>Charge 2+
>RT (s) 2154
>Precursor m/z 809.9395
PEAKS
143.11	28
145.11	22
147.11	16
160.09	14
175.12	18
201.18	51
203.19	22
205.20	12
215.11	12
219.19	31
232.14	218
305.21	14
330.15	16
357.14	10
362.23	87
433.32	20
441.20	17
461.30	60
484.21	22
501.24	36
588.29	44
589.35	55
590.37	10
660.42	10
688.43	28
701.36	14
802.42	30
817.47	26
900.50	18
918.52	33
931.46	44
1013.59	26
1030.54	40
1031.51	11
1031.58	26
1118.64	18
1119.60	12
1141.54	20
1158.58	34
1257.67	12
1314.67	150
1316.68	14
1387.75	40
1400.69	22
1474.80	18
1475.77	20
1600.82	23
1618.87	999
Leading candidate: (itraq8)-GVQVETISPGDGR
Probability: 99%
Chemical formula: C61[13C]7H115N20[15N]O24; Share of listed intensity explained: 74%; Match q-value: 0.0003; From protein: Peptidyl-prolyl cis-trans isomerase FKBP1A (FKBP1A, P62942); Location: 2-14; Protein's organism: Homo sapiens; Neutral mass: 1617.864 Da
Matched peaks:
* 175.12 = y1 +R
* 232.14 = y2 +G
* 501.24 = y5 +PGD
* 701.36 = y7 +IS
* 802.42 = y8 +T
* 931.46 = y9 +E
* 1158.58 = y11 +QV
* 362.23 = b1 +(itraq8)-G
* 461.30 = b2 +V
* 589.35 = b3 +Q
* 688.43 = b4 +V
* 817.47 = b5 +E
* 918.52 = b6 +T
* 1118.64 = b8 +IS
* 1387.75 = b11 +PGD
* 215.11 = y2-NH3
* 330.15 = y3-NH3
* 484.21 = y5-NH3
* 1141.54 = y11-NH3
* 900.50 = b6-H2O
* 1013.59 = b7-H2O
* 1618.87 = parent
* 357.14 = internal-SPGD

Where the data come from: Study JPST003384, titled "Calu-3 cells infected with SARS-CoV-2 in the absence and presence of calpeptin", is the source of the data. The origin of the sample is Homo sapiens. Experimental condition: strain: Calu-3; material: cells. Digest: trypsin. Instrument used: TripleTOF 5600.